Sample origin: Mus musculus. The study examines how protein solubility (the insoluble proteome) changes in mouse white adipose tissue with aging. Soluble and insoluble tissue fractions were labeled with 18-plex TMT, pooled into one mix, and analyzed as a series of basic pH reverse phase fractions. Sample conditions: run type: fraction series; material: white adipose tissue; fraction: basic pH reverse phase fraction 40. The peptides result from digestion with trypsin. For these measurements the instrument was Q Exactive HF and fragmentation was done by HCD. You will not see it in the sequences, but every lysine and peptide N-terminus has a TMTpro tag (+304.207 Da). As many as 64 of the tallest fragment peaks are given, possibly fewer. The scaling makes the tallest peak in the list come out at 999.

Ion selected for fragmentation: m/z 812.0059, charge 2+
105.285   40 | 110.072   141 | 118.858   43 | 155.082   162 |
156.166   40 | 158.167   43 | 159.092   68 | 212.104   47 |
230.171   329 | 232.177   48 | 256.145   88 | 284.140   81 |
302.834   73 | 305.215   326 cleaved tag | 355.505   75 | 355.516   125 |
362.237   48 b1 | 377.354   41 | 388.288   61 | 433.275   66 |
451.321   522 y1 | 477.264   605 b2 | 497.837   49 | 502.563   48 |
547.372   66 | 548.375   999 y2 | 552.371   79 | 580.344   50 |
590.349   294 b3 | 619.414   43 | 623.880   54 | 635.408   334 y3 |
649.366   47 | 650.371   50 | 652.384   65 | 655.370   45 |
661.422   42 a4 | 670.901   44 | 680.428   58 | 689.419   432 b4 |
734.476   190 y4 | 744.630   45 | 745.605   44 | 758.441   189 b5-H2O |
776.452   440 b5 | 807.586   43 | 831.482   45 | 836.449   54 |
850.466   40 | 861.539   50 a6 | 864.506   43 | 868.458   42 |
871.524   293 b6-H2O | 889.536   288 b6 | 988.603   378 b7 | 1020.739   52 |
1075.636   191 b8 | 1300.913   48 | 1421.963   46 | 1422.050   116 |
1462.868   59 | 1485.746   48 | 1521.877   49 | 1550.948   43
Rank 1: GDIVSLVSPK
Match confidence: 0.99
Molecular formula: C61[13C]14H129N13[15N]4O21 | Monoisotopic mass: 1621.9900 Da | Mass error: +4.5 ppm | Share of listed intensity explained: 65% | Bonds covered: 9 of 9 | Protein: Mitochondrial inner membrane protease subunit 2 (Immp2l, Q8BPT6) | Protein positions: 74-83 | Organism: Mus musculus | Observed mass: 1621.997 Da | Order taken from the database: none